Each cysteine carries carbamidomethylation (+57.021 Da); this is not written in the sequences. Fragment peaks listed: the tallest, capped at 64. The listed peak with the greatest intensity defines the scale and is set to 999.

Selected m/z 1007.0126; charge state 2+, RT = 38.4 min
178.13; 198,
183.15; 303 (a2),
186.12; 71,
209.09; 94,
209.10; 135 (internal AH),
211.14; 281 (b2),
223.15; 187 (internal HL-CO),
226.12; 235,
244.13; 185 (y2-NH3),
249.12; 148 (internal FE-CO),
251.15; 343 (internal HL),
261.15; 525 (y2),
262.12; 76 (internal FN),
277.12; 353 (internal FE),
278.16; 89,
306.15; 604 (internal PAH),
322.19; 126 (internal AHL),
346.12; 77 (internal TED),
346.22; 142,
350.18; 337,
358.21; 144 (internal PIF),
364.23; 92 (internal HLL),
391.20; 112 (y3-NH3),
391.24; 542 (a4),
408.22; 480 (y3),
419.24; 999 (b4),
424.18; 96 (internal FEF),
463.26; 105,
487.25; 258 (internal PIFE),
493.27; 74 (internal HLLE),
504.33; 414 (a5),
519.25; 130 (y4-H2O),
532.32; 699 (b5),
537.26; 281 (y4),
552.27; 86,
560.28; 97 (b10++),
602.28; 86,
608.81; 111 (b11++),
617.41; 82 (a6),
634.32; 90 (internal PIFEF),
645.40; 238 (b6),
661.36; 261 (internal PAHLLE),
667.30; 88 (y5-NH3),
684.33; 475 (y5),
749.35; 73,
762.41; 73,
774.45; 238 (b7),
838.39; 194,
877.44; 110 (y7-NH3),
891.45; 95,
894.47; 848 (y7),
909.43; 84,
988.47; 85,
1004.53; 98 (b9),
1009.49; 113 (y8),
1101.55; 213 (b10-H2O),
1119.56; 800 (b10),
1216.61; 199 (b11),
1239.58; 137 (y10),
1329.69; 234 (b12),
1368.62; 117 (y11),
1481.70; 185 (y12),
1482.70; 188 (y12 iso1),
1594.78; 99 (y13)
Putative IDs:
1. IPAHLLETEDPIFEFNK: 99%
PTMs: none
Explained intensity: 86%
Cleavages seen: 12 of 16
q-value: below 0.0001
From protein: Orotidine 5'-phosphate decarboxylase (pyrF, A5FHG4)
Location: 28-44
Observed mass: 2012.011 Da

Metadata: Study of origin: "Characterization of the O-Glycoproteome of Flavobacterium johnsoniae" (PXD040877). Derived from Flavobacterium johnsoniae UW101. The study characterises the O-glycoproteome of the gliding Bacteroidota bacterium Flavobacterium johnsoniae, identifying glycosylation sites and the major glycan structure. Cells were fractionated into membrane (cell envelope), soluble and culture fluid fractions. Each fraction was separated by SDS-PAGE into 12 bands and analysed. Protease for the digest: trypsin. Spectrometer: Orbitrap Fusion Lumos.